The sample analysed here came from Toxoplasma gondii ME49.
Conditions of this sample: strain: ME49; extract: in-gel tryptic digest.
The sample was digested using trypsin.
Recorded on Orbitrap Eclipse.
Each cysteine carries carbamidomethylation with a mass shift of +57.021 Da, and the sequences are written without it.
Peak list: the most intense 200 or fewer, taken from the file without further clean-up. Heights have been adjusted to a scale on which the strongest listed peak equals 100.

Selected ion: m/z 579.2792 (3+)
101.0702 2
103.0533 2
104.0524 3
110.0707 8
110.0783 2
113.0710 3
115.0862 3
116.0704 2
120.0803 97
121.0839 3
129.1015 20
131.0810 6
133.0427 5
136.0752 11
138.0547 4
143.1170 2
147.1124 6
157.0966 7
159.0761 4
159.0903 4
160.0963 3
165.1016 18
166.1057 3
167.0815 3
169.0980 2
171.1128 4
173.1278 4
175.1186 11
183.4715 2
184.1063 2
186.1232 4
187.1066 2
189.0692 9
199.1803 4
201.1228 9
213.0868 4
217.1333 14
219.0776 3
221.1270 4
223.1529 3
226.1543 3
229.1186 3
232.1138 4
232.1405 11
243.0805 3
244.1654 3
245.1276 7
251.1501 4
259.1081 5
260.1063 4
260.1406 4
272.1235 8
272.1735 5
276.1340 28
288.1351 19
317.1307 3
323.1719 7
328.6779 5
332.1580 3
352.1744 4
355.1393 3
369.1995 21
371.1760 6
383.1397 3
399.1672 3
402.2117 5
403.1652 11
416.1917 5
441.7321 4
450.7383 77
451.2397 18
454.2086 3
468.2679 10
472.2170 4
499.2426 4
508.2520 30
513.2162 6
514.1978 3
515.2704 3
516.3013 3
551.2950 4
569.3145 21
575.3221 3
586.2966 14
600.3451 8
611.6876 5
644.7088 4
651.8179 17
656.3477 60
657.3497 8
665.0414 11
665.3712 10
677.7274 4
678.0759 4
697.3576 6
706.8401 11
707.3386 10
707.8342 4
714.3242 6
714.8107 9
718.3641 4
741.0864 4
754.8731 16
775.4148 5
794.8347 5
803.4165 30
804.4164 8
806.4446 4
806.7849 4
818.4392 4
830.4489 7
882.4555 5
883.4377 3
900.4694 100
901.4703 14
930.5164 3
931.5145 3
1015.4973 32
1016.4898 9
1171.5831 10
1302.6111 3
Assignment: GTFQMGVDPFSTVHGR [0.99]
Modified residues: none; Precursor error: +0.6 ppm; Explained intensity: 72%; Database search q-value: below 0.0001; Protein: Lipase (TGME49_262400, S8F4M1); Organism: Toxoplasma gondii; Neutral mass: 1734.816 Da
Peak assignments: 175.12 = y1+, 232.14 = y2+, 369.20 = y3+, 468.27 = y4+, 569.31 = y5+, 656.35 = y6+, 328.68 = y6++, 803.42 = y7+, 402.21 = y7++, 900.47 = y8+, 450.74 = y8++, 1015.50 = y9+, 508.25 = y9++, 1171.58 = y11+, 586.30 = y11++, 651.82 = y12++, 159.08 = b2+, 352.17 = y3-NH3+, 882.46 = y8-H2O+, 883.44 = y8-NH3+, 441.73 = y8-H2O++, 499.24 = y9-H2O++, 706.84 = y13-H2O++, 288.14 = b3-H2O+, 416.19 = b4-H2O+, 131.08 = a2+, 129.10 = GV-CO internal, 157.10 = GV internal, 173.13 = TV-CO internal, 189.07 = MG internal, 201.12 = TV internal, 213.09 = DP internal, 217.13 = PF-CO internal, 232.11 = QM-CO internal, 245.13 = PF internal, 260.11 = QM internal, 272.12 = GVD internal, 276.13 = FQ internal, 317.13 = QMG internal, 332.16 = PFS internal, 403.17 = MGVD internal, 101.07 = imm Q, 104.05 = imm M, 110.07 = imm H, 120.08 = imm F, 121.08 = imm F iso1, 451.24 = y8++ iso1, 657.35 = y6+ iso1, 707.34 = y13-H2O++ iso1, 707.83 = y13-H2O++ iso2, 804.42 = y7+ iso1, 901.47 = y8+ iso1